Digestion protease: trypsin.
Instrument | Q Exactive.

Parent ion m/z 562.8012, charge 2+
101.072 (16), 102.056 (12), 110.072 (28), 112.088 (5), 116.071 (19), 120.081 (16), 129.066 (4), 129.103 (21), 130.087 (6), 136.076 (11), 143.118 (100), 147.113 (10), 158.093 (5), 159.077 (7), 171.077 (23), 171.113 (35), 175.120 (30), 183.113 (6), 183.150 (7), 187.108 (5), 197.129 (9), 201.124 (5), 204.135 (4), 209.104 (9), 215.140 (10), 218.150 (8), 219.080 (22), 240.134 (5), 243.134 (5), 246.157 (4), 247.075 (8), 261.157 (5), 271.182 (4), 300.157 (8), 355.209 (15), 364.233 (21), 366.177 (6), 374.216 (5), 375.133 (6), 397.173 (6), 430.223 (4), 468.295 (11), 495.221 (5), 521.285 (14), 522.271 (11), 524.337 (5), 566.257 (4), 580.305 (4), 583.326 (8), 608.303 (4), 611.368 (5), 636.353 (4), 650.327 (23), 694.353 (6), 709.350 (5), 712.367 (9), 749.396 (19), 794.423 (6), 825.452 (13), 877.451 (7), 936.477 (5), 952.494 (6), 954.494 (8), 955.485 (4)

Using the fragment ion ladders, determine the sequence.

The 2+ precursor at m/z 562.8012 corresponds to a neutral mass of 1123.588 Da.

The y ions, taken from the C-terminus, build up from water plus a proton (19.018):
y1 147.113: +128.095 = K
y2 218.150: +71.037 = A
y3 355.209: +137.059 = H
y4 468.295: +113.086 = L/I
y5 583.326: +115.031 = D
y6 712.367: +129.041 = E
y7 825.452: +113.085 = L/I
y8 954.494: +129.042 = E
Beyond the last y ion, up to the whole peptide (MH+): 170.10 = a mass that would fit A + V, or G + L/I

b series, N-terminal end first, starting from the mass of a proton (1.007):
b2 171.113: +170.106 = a mass that would fit A + V, or G + L/I
b3 300.157: +129.044 = E

What the steps support is [170.106 Da]ELEDLHAK; they leave the rest open. L = Leu or Ile.

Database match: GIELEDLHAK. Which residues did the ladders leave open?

170.106 Da is GI, whose residues add up to 170.106.
The whole peptide comes to 1123.587 Da, against 1123.588 measured.

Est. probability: 99%
Identified fragments:
147.113 y(1)
218.150 y(2)
355.209 y(3)
468.295 y(4)
583.326 y(5)
712.367 y(6)
825.452 y(7)
954.494 y(8)
171.113 b(2)
300.157 b(3)
129.103 y(1)-H2O
130.087 y(1)-NH3
201.124 y(2)-NH3
694.353 y(6)-H2O
936.477 y(8)-H2O
143.118 a(2)
366.177 internal-DLH
495.221 internal-EDLH
102.056 imm. E
110.072 imm. H